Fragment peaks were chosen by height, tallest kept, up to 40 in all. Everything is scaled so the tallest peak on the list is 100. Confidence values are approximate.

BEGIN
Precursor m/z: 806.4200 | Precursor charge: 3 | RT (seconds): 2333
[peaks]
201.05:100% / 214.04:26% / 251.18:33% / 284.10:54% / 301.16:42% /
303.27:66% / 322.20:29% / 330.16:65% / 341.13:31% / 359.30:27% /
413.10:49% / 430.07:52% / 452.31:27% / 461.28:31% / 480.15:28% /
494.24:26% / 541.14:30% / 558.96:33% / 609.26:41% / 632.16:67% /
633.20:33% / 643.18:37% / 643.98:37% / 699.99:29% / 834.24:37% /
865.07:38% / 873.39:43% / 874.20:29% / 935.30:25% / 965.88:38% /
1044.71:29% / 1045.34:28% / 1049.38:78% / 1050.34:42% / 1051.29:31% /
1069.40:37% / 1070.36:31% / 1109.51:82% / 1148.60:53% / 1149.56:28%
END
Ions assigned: y2 (303.27), y5 (632.16), y7 (834.24), y8 (935.30), y9 (1049.38), y10 (1148.60), y11(2+) (643.18), y12(2+) (699.99), y15(2+) (873.39), y17(2+) (965.88), y19(2+) (1044.71), y20(2+) (1109.51), b2 (201.05), b3 (330.16), b6-H2O (541.14), y5 M+1 (633.20), y9 M+1 (1050.34), y10 M+1 (1149.56)
Top hit: TVESAALHPLIHVNTSDLSEQR, 99%
Modified residues: none; Monoisotopic mass: 2416.2347 Da; Error: +1.5 ppm; Bond coverage: 12 of 21; Protein match: Polyketide synthase PksN (pksN, O31782); Protein positions: 4699-4720; Order taken from the database: T1-V2, S4-A5, A6-L7, H8-L10, S16-D17, L18-E20, Q21-R22

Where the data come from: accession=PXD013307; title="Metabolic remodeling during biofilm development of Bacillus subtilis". Origin (species): Bacillus subtilis subsp. subtilis NCIB 3610 = ATCC 6051 = DSM 10. The sample: strain: NCIB 3610; material: pellicle biofilm cells; time: 32 h. Cleaved with trypsin. Fragmentation | HCD. Fragments were measured at unit resolution, so match them within 0.5 m/z.